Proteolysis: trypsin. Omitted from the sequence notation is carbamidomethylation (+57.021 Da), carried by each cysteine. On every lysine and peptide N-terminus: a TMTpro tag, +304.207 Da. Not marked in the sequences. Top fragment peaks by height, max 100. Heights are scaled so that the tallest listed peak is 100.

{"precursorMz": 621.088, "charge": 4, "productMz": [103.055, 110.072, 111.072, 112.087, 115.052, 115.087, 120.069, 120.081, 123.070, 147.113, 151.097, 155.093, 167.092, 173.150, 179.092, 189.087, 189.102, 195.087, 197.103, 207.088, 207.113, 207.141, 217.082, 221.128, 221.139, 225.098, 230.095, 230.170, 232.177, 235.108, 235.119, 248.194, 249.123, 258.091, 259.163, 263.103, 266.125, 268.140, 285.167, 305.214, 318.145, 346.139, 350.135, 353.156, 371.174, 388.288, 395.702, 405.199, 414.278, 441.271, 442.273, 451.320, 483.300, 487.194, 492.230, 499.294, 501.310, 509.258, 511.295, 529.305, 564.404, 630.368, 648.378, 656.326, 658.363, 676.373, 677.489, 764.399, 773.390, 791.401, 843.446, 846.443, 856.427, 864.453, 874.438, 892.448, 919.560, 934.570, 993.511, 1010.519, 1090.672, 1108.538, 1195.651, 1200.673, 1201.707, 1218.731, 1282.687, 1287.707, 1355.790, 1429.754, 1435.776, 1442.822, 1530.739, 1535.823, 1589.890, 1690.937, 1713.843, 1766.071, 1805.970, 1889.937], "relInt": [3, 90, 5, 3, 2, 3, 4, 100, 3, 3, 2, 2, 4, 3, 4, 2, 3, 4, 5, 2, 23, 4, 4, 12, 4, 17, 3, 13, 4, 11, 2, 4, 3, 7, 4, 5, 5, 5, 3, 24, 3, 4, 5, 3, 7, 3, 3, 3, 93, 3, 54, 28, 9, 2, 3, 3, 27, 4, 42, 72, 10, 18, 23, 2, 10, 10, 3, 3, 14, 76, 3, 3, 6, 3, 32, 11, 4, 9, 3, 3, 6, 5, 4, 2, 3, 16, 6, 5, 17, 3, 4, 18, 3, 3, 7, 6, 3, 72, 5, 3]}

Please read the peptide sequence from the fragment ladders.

The neutral mass of the precursor (m/z 621.088, 4+) is 2480.323 Da.

y series (read from the C-terminus; start 19.018, water plus a proton):
y1 451.320: +432.302 = K(+304.21)
y2 564.404: +113.084 = L/I
y3 677.489: +113.085 = L/I
y5 934.570: +257.081 = possibly C(+57.02) + P
y6 1090.672: +156.102 = R
y7 1218.731: +128.059 = Q
y8 1355.790: +137.059 = H
y9 1442.822: +87.032 = S
y10 1589.890: +147.068 = F
y11 1690.937: +101.047 = T
y12 1805.970: +115.033 = D
Remaining mass between the last y ion and MH+: 675.36 = residues left unassigned

Series: b; read from: N-terminus; start: a proton (1.007):
b1 442.273: +441.266 = H with the terminal +304.21
b2 529.305: +87.032 = S
b3 676.373: +147.068 = F
b4 791.401: +115.028 = D
b5 892.448: +101.047 = T

Result: HSFDTFSHQR<gap 257.081>LLK, incomplete where a mass is shown. Mass does not tell L from I, so L stands for either.

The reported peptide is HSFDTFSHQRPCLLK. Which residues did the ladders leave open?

Gap 257.081 -> PC[Carbamidomethyl] (257.083)
Whole peptide: calculated 2480.324 Da, measured 2480.323.

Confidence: near certain, 99%
Explained peaks: H immonium at 110.07, R-NH3 immonium at 112.09, F immonium at 120.08, int(DT-CO) at 189.09, int(SH-CO) at 197.10, int(SH-H2O) at 207.09, int(SF-CO) at 207.11, int(DT) at 217.08, int(TF-CO) at 221.13, int(SH) at 225.10, int(PC-CO) at 230.10, int(SF) at 235.11, int(TF) at 249.12, int(PC) at 258.09, int(FD) at 263.10, int(HQ) at 266.13, int(QR) at 285.17, tag ion at 305.21, int(SFD) at 350.14, int(SHQ) at 353.16, int(PCL) at 371.17, a1 at 414.28, b1 at 442.27, y1 at 451.32, a2 at 501.31, int(SHQR) at 509.26, b2-H2O at 511.30, b2 at 529.31, y2 at 564.40, a3 at 648.38, b3-H2O at 658.36, b3 at 676.37, y3 at 677.49, b4-H2O at 773.39, b4 at 791.40, a5 at 864.45, b5-H2O at 874.44, b5 at 892.45, y5 at 934.57, y6 at 1090.67, b7-H2O at 1108.54, y7-NH3 at 1201.71, y7 at 1218.73, y8 at 1355.79, y9 at 1442.82, b10-NH3 at 1530.74, y10 at 1589.89, y11 at 1690.94, y12 at 1805.97